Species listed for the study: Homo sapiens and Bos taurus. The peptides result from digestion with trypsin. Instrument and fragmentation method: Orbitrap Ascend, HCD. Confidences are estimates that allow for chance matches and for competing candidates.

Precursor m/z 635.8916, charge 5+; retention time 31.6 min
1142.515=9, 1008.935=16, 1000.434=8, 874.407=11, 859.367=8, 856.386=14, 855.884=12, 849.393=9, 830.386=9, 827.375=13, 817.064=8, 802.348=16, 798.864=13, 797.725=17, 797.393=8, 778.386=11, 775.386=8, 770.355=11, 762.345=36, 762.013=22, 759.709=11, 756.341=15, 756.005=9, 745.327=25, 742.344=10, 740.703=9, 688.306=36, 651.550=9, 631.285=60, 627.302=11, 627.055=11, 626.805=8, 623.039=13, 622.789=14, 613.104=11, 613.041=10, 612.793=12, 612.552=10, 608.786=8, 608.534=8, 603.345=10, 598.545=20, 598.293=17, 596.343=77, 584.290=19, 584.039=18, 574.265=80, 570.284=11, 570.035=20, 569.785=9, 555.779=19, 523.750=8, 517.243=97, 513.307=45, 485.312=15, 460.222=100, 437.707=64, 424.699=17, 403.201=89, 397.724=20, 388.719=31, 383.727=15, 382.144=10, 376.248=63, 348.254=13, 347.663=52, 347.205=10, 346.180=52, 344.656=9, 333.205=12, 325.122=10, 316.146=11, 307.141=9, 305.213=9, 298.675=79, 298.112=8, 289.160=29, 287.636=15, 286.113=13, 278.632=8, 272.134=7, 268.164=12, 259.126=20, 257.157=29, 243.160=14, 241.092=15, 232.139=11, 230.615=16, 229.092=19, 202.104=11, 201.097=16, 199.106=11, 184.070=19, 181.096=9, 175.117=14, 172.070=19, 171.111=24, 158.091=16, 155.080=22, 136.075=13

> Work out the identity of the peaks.
460.222 (y6), 517.243 (y7), 403.201 (y5), 574.265 (y8), 298.675 (b3-H3PO4^2), 596.343 (b3-H3PO4), 437.707 (b5-H2O^2), 376.248 (b1), 631.285 (y9), 347.663 (b3^2), 346.180 (y4), 513.307 (b2), 688.306 (y10), 762.345 (y28^3 13C), 289.160 (y3), 257.157 (b2^2), 745.327 (y11), 171.111 (internal-GI), 155.080 (internal-PG), 762.013 (y28^3), 397.724 (b5-H3PO4^2), 259.126 (y7^2), 172.070 (internal-GGG), 229.092 (internal-GGGG), 230.615 (y6^2), 1008.935 (y25^2), 802.348 (y12), 158.091 (y1-NH3), 287.636 (y8^2), 485.312 (a2), 175.117 (y1), 136.075 (Y immonium), 348.254 (a1), 268.164 (internal-PGI), 316.146 (y9^2), 202.104 (y5^2), 232.139 (y2), 199.106 (internal-PT), 874.407 (b5-H2O), 347.205 (b4-H3PO4^2), 305.213 (whole tag), 344.656 (y10^2), 181.096 (internal-PT-H2O), 1142.515 (y28^2), 859.367 (y13), 523.750 (b7^2), 272.134 (y3-NH3)

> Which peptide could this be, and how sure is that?
(tmtpro)-AHT(ph)PTPGIYMGRPTHSGGGGGGGGGGGGGGGGR (prob. 0.98)

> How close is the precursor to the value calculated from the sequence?
The error is -8.5 ppm, given a calculated m/z of 635.8970.